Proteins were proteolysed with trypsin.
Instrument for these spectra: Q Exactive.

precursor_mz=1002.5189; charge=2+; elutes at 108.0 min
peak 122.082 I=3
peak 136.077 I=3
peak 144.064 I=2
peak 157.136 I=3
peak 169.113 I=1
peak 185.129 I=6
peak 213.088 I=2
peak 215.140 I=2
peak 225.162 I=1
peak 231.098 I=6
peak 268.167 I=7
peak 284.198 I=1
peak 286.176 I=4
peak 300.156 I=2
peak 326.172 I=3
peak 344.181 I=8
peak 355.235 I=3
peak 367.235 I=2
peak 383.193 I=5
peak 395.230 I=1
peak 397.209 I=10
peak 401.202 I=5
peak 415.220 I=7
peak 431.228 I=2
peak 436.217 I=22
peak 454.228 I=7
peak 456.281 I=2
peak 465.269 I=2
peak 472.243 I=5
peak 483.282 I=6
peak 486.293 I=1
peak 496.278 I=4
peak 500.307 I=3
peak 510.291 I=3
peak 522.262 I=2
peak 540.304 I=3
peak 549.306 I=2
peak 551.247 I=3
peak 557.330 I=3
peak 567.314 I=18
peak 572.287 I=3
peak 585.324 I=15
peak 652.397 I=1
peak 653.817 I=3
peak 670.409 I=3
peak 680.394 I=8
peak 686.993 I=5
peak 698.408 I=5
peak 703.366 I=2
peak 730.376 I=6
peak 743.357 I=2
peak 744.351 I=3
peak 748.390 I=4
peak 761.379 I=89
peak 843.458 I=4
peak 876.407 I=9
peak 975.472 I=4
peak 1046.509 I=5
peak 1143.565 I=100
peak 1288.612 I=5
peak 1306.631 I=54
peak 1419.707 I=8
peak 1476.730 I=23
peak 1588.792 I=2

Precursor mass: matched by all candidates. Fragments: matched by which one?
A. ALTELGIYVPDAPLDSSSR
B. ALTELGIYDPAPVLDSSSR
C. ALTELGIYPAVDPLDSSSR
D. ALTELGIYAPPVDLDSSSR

ALTELGIYPAVDPLDSSSR, candidate C. b and y ions that find a matching peak: 14 for A, 13 for B, 17 for C and 14 for D.

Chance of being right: 99%
Ions assigned:
136.077 → Imm-Y
157.136 → a2
185.129 → b2
213.088 → internal DP
215.140 → internal LT
231.098 → internal TE
268.167 → b3-H2O
284.198 → internal LGI
286.176 → b3
300.156 → internal ELG
326.172 → internal DPL
344.181 → internal LTE
383.193 → internal PAVD
397.209 → b4-H2O
401.202 → internal TELG
415.220 → b4
431.228 → internal GIYP
436.217 → y4
510.291 → b5-H2O
551.247 → y5
557.330 → a6
567.314 → b6-H2O
572.287 → y11++
585.324 → b6
653.817 → y12++
670.409 → a7
680.394 → b7-H2O
698.408 → b7
744.351 → y7-NH3
761.379 → y7
843.458 → b8-H2O
876.407 → y8
975.472 → y9
1046.509 → y10
1143.565 → y11
1288.612 → y12-H2O
1306.631 → y12
1419.707 → y13
1476.730 → y14